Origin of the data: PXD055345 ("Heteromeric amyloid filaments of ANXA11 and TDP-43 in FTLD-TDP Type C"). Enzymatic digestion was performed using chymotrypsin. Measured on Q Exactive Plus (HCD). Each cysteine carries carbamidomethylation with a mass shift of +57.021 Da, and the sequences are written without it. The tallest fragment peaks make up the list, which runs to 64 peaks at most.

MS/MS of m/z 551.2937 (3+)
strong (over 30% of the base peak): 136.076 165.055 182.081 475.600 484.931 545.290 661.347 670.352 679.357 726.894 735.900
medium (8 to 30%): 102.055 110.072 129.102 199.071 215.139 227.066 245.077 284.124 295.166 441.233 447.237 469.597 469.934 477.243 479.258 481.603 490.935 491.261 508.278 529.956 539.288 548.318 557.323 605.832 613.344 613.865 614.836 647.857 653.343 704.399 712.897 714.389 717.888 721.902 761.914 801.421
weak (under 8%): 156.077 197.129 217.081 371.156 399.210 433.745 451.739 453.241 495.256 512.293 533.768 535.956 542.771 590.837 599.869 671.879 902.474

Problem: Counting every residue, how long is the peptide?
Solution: 13 amino acid residues.

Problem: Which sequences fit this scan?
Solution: EDLNKRKDTKEIY
Est. probability: 0.99

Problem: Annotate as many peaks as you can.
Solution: a1 = 102.055 | Imm-Y = 136.076 | y1 = 182.081 | a2 = 217.081 | b2-18 = 227.066 | b2 = 245.077 | y2 = 295.166 | b7-18^2+ = 433.745 | y11^3+ = 469.934 | b8-18^2+ = 491.261 | y12^3+ = 508.278 | parent-18^3+ = 545.290 | y9^2+ = 590.837 | b10-18^2+ = 605.832 | b10^2+ = 614.836 | y10^2+ = 647.857 | y5 = 653.343 | b11-18^2+ = 670.352 | b11^2+ = 679.357 | y11^2+ = 704.399 | b12-18^2+ = 726.894 | b12^2+ = 735.900 | y12^2+ = 761.914